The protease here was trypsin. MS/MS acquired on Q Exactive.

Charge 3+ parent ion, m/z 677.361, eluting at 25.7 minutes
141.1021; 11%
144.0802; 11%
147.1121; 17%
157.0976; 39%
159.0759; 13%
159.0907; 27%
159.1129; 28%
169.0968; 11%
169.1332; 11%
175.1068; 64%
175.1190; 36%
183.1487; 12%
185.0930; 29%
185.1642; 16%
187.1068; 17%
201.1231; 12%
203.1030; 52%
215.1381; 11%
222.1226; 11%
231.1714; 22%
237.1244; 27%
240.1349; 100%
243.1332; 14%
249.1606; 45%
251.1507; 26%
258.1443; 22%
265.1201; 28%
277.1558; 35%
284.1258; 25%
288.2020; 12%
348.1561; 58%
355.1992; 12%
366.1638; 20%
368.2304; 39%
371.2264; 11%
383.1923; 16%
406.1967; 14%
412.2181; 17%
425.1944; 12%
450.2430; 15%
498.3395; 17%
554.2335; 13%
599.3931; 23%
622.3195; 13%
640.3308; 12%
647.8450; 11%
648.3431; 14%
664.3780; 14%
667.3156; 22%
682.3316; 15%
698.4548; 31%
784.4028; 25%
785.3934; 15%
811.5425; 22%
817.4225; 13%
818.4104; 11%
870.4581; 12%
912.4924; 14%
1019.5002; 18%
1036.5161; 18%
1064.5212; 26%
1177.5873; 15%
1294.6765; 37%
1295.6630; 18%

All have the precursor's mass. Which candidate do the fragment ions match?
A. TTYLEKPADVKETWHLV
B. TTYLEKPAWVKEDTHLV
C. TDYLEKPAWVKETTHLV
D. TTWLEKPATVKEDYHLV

Answer: A
Counting the matched b and y ions gives 9 for A, 6 for B, 2 for C and 3 for D.

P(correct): 0.99
Annotated peaks:
imm W 159.0907
a2 175.1068
b2-H2O 185.0930
b2 203.1030
y2 231.1714
int(PAD) 284.1258
b3-H2O 348.1561
int(EKP) 355.1992
b3 366.1638
y3 368.2304
int(LEK) 371.2264
int(PADV) 383.1923
int(YLE) 406.1967
int(KPAD) 412.2181
int(TWH) 425.1944
int(ETWH) 554.2335
int(PADVKE) 640.3308
y11++ 647.8450
y11++ iso1 648.3431
y6 784.4028
y7 912.4924
b9 1019.5002
y11 1294.6765